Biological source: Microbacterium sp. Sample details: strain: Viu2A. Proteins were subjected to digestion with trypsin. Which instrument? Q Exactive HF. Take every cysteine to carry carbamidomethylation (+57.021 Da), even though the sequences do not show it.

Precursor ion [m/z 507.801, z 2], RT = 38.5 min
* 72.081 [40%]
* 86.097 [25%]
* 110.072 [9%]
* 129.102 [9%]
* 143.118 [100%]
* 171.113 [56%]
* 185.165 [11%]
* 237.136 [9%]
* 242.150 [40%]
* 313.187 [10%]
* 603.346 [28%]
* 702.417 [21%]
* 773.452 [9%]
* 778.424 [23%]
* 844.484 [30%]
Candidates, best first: {"AVAAVSNAALK": "90%"}
Mods: none
Calculated mass: 1013.5869 Da
Intensity explained: 88%
Backbone bonds with an ion: 4 of 10
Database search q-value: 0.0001
Residues the ladder does not order: A1-V2, S6-K11
Labelled peaks: imm(V) at 72.081; imm(L/I) at 86.097; y1-18 at 129.102; a2 at 143.118; b2 at 171.113; b3 at 242.150; b4 at 313.187; y6 at 603.346; y7 at 702.417; y8 at 773.452; y9 at 844.484